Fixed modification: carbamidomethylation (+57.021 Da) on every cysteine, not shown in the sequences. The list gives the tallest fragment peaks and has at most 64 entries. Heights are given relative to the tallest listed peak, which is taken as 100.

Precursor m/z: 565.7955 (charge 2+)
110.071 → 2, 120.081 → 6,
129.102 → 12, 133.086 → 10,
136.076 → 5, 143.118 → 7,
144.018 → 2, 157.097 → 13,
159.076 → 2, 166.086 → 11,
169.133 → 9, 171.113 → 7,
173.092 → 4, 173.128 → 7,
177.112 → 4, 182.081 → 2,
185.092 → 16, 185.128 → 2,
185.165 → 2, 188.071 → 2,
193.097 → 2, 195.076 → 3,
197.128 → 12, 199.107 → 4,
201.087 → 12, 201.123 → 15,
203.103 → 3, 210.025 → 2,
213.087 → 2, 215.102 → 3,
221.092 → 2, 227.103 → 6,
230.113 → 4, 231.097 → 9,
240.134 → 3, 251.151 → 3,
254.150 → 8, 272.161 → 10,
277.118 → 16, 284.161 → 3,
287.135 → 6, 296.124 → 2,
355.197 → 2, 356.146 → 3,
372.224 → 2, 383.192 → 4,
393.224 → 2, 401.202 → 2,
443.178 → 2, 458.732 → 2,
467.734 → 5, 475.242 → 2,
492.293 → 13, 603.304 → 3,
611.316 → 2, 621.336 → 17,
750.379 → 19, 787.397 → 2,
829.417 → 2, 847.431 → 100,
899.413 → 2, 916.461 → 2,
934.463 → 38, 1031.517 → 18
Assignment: VPSPEEVRAF
Chance of being right: 99%
PTMs: none
Precursor error: -0.3 ppm
Explained intensity: 61%
Bonds covered: 8 of 9
Source protein: Nucleoporin SEH1 (npp-18, O45933)
Protein positions: 336-345
Taxon: Caenorhabditis elegans
Neutral mass: 1129.576 Da
Residues whose order the peaks leave open: R8-A9
Fragment assignments: 120.081 -> immonium F; 157.097 -> int. PS-CO; 166.086 -> y1; 169.133 -> a2; 185.092 -> int. PS; 197.128 -> b2; 199.107 -> int. PE-CO; 227.103 -> int. PE; 284.161 -> b3; 356.146 -> int. PEE; 393.224 -> y3; 443.178 -> int. SPEE; 458.732 -> y8-H2O^2+; 467.734 -> y8^2+; 492.293 -> y4; 611.316 -> int. PEEVR; 621.336 -> y5; 750.379 -> y6; 829.417 -> y7-H2O; 847.431 -> y7; 916.461 -> y8-H2O; 934.463 -> y8; 1031.517 -> y9

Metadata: Species: Caenorhabditis elegans. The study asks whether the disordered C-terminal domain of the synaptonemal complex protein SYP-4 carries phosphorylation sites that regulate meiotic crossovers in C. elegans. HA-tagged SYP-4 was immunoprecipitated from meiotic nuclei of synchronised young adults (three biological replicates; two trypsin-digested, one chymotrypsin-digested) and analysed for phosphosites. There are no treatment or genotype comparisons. Recorded for this sample: strain: syp-4::ha(ie29); gfp::cosa-1(meIs8); genotype: HA-tagged SYP-4, GFP-tagged COSA-1; material: meiotic nuclei from germline; time: young adult (48 hours after L1); medium: peptone-enriched nematode growth medium with E. coli OP50; treatment: bait: anti-HA antibody (SYP-4::HA); extract: anti-HA immunoprecipitation, in-gel digestion. The enzyme used for digestion was chymotrypsin.